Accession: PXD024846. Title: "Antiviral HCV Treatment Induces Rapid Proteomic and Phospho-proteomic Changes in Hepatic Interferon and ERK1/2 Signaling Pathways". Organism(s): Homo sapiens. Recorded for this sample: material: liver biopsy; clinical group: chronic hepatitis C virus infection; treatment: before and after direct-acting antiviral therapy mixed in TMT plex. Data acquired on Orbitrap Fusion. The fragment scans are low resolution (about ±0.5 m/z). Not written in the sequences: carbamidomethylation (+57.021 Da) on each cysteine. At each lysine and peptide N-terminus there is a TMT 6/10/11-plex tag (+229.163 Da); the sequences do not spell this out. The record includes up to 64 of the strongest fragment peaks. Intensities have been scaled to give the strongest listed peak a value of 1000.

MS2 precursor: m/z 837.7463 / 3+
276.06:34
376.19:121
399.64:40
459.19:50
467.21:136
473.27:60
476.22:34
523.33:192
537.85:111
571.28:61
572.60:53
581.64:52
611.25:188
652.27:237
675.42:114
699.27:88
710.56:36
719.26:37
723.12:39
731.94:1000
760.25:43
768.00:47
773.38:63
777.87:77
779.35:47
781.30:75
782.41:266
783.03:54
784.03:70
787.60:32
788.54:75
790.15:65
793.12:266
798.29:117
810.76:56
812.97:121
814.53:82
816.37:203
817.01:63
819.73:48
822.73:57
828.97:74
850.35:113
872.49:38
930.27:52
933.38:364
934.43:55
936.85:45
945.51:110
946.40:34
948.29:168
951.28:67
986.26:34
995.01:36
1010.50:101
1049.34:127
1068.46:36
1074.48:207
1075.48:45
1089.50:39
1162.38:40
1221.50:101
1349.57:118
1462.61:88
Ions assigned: 376.19: y1, 476.22: y6-H3PO4 2+, 523.33: y2, 537.85: b7 2+, 571.28: b3, 581.64: y7 2+, 611.25: b8 2+, 652.27: y3, 675.42: b9 2+, 699.27: b4, 719.26: y9 2+, 731.94: b10 2+, 773.38: b11-H2O 2+, 782.41: b11 2+, 784.03: y10 2+, 798.29: b5, 817.01: b12-H3PO4 2+, 850.35: y5-H3PO4, 945.51: b6, 946.40: b6 13C, 948.29: y5, 951.28: y6-H3PO4, 995.01: b14 2+, 1049.34: y6, 1074.48: b7, 1075.48: b7 13C, 1162.38: y7, 1221.50: b8, 1349.57: b9, 1462.61: b10
Call: QNVQVFEFQLTS[Phospho]EEM[Oxidation]K
ID confidence: 90%
Could also be: QNVQVFEFQLT[Phospho]SEEM[Oxidation]K, probability 5%
Modified residues: phosphorylation on S12 and oxidation on M15
Elemental formula: C102[13C]8H174N23[15N]2O37PS
Matched intensity: 61%
Bonds covered: 12 of 15
Order not shown by the fragments: Q1-V3, S12-E13